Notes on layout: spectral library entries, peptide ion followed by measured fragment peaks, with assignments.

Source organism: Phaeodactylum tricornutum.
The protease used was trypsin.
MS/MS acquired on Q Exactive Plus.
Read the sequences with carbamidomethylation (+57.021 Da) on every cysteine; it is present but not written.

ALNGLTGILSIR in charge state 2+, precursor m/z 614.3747
86.097 = 1000 = immonium L/I
87.056 = 91 = immonium N
101.071 = 69
102.055 = 283
110.071 = 47
120.080 = 397
129.102 = 197
130.049 = 43
130.086 = 54
131.081 = 150
136.075 = 205
141.065 = 45
143.118 = 53
147.112 = 84
157.133 = 312 = a2
158.092 = 49 = y1-NH3
159.076 = 455
159.090 = 69
169.133 = 24
172.071 = 79
173.091 = 75
173.127 = 43
175.118 = 268 = y1
183.076 = 58
183.112 = 43
185.128 = 155 = b2
185.163 = 69
187.071 = 159
187.143 = 41
201.086 = 178
201.122 = 62
213.159 = 42
215.138 = 23
225.195 = 23
228.134 = 49
233.163 = 35
258.107 = 91
270.108 = 77
285.154 = 70 = int(LNG)
288.117 = 241
305.159 = 58
313.150 = 52
322.186 = 826
341.143 = 23
348.154 = 44
356.190 = 93 = b4
359.154 = 85
375.232 = 46 = y3
424.253 = 51
470.186 = 44
488.319 = 104 = y4
494.233 = 208
543.346 = 50
593.300 = 208
658.420 = 223 = y6
740.369 = 419
759.468 = 420 = y7
869.410 = 247
872.544 = 57 = y8
929.574 = 138 = y9
940.445 = 296
1026.595 = 36 = y10-NH3
1043.616 = 141 = y10
1126.495 = 37
How sure: 99%